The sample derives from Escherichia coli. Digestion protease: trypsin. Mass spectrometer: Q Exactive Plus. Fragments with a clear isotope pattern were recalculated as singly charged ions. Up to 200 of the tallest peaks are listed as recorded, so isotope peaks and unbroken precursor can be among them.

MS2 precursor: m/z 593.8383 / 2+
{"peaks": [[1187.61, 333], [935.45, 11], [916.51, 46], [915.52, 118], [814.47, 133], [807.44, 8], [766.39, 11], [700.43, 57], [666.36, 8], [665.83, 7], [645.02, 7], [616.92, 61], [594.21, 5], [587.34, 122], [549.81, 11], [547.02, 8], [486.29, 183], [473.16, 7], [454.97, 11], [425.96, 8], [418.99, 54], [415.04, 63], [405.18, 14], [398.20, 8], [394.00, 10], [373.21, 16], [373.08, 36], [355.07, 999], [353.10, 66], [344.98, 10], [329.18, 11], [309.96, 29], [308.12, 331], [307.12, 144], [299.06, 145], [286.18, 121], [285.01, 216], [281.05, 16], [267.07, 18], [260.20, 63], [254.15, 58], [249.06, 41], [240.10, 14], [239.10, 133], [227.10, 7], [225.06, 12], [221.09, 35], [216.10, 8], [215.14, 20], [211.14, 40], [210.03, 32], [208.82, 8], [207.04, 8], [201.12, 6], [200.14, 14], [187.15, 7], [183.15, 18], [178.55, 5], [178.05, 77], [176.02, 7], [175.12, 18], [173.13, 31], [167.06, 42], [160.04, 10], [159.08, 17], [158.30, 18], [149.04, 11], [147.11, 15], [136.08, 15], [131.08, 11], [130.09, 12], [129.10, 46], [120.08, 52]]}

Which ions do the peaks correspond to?
y1+ at 147.11 | y2+ at 260.20 | y4+ at 486.29 | y5+ at 587.34 | y6+ at 700.43 | y7+ at 814.47 | y8+ at 915.52 | b2+ at 159.08 | b4+ at 373.21 | y1-H2O+ at 129.10 | y1-NH3+ at 130.09 | y10-NH3++ at 549.81 | b3-H2O+ at 254.15 | a2+ at 131.08

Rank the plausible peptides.
ASLTNLTPELK 99%